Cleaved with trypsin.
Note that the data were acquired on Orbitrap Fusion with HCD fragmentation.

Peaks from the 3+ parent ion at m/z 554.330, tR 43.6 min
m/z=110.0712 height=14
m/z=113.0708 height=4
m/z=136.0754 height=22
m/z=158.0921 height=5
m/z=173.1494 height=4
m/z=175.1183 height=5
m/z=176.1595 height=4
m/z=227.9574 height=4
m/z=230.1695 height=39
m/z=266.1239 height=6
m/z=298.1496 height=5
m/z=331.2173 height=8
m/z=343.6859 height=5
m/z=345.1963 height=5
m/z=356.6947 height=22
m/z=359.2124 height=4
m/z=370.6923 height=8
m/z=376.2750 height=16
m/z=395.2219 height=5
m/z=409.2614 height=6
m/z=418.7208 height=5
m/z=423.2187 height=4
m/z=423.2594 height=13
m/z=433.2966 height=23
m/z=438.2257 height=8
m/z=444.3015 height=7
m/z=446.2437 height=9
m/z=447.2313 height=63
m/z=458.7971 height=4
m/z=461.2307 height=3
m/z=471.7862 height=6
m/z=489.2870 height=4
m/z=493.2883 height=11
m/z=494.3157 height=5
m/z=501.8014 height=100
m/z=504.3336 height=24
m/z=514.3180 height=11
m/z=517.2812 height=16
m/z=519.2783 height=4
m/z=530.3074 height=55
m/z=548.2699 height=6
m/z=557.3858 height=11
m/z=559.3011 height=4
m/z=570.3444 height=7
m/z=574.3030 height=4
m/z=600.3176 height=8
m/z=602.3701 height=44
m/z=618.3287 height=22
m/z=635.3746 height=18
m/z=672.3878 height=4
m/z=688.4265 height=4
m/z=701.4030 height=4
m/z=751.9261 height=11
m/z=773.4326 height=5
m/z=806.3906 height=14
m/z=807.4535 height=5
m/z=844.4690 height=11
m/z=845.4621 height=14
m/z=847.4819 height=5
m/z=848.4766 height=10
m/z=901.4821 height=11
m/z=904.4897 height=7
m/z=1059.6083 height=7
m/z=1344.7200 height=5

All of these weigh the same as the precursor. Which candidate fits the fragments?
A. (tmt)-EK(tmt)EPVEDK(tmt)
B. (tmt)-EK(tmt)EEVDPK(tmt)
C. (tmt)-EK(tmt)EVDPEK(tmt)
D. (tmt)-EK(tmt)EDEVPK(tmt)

C, sequence (tmt)-EK(tmt)EVDPEK(tmt). The b and y ion matches total 4 for A, 3 for B, 6 for C and 3 for D.

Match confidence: 0.85
Matched peaks: 230.1695 -> tag ion | 331.2173 -> a(1) | 359.2124 -> b(1) | 376.2750 -> y(1) | 423.2594 -> b(3)(2+) | 530.3074 -> b(5)(2+) | 602.3701 -> y(3) | 1059.6083 -> b(5)